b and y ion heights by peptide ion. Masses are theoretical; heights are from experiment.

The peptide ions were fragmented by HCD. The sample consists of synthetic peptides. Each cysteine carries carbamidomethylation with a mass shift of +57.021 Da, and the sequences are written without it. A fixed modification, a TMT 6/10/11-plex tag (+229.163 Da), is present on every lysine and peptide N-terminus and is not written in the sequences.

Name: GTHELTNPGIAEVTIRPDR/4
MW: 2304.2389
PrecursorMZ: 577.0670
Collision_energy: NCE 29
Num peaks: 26
175.1190 9 y1
263.1528 12 b3 2+
327.6741 57 b4 2+
384.2161 25 b5 2+
387.1987 1 y3
388.2393 1 b2
428.7536 2 y7 2+
434.7399 14 b6 2+
441.9175 21 y12 3+
491.7614 22 b7 2+
525.2983 14 b3
528.7935 10 y9 2+
540.2878 5 b8 2+
568.7985 8 b9 2+
585.3355 9 y10 2+
613.8462 19 y11 2+
654.3409 15 b4
656.3839 2 y5
662.3726 100 y12 2+
719.3940 30 y13 2+
725.3804 2 b12 2+
767.4249 5 b5
769.9179 34 y14 2+
826.4600 8 y15 2+
868.4726 2 b6
982.5155 8 b7

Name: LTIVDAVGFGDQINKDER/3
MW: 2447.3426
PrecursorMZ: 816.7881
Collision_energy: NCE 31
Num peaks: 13
175.1190 14 y1
304.1616 100 y2
343.2543 29 b1
557.3860 14 b3
566.3196 71 y7 2+
771.4814 57 b5
839.4415 57 y13 2+
842.5185 14 b6
941.5869 14 b7
1053.5551 29 y17 2+
1073.1014 86 b16 2+
1137.6227 14 b17 2+
1317.7252 29 b11

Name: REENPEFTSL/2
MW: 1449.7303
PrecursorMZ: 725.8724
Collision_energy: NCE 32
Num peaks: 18
132.1019 6 y1
219.1339 28 y2
320.1816 9 y3
386.2713 3 b1
428.2297 11 b5 2+
467.2500 3 y4
492.7510 100 b6 2+
515.3139 4 b2
566.2852 80 b7 2+
616.8091 73 b8 2+
644.3565 12 b3
660.3251 47 b9 2+
693.3454 8 y6
758.3994 25 b4
807.3883 2 y7
984.4948 31 b6
1131.5632 16 b7
1232.6108 8 b8

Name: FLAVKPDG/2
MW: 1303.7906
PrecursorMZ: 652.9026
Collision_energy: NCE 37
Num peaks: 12
288.1190 6 y3
377.2386 33 b1
490.3227 23 b2
509.3467 61 b5 2+
557.8730 2 b6 2+
561.3598 33 b3
615.3865 100 b7 2+
645.3769 20 y4
660.4282 25 b4
744.4453 11 y5
815.4824 17 y6
928.5665 16 y7

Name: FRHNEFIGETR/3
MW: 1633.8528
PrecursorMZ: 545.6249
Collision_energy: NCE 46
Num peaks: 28
175.1190 70 y1
267.1735 7 b2 2+
276.1666 100 y2
335.7030 6 b3 2+
361.6952 6 y6 2+
377.2386 16 b1
392.7244 10 b4 2+
405.2092 4 y3
426.2165 6 y7 2+
457.2457 62 b5 2+
462.2307 36 y4
530.7799 27 b6 2+
533.3397 8 b2
551.7675 2 y9 2+
575.3148 24 y5
587.3220 5 b7 2+
615.8327 7 b8 2+
629.8180 1 y10 2+
670.3986 3 b3
680.3540 3 b9 2+
722.3832 24 y6
730.8778 2 b10 2+
851.4258 11 y7
913.4842 8 b5
965.4687 16 y8
1060.5526 4 b6
1102.5276 10 y9
1230.6581 1 b8

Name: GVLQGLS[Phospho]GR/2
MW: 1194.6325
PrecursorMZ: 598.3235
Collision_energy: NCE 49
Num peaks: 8
175.1190 45 y1
232.1404 24 y2
287.1917 66 b1
386.2601 100 b2
499.3441 51 b3
627.4027 26 b4
684.4242 14 b5
797.5082 1 b6

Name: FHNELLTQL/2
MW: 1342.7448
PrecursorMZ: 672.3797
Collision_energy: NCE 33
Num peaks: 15
132.1019 1 y1
260.1605 11 y2
361.2082 10 y3
377.2386 3 b1
379.1952 100 b4 2+
435.7372 96 b5 2+
492.2792 22 b6 2+
514.2975 7 b2
542.8030 9 b7 2+
606.8323 4 b8 2+
628.3405 4 b3
757.3831 13 b4
870.4671 19 b5
983.5512 15 b6
1084.5989 4 b7

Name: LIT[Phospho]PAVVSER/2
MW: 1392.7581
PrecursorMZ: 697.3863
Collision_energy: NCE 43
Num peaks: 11
175.1190 58 y1
304.1616 7 y2
343.2543 100 b1
391.1936 7 y3
456.3383 31 b2
490.2620 9 y4
589.3304 4 y5
660.3675 4 y6
757.4203 50 y7
805.4422 3 b5
904.5106 2 b6

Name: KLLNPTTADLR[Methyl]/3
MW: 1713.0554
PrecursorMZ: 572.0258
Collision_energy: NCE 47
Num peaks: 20
189.1346 37 y1
294.2177 30 b1 2+
302.2187 100 y2
350.7597 21 b2 2+
407.3018 14 b3 2+
417.2456 1 y3
464.3232 25 b4 2+
488.2827 2 y4
512.8496 3 b5 2+
563.3734 2 b6 2+
587.4281 14 b1
589.3304 3 y5
690.3781 3 y6
700.5121 4 b2
787.4308 7 y7
813.5963 2 b3
901.4738 2 y8
927.6392 5 b4
1014.5579 1 y9
1127.6418 1 y10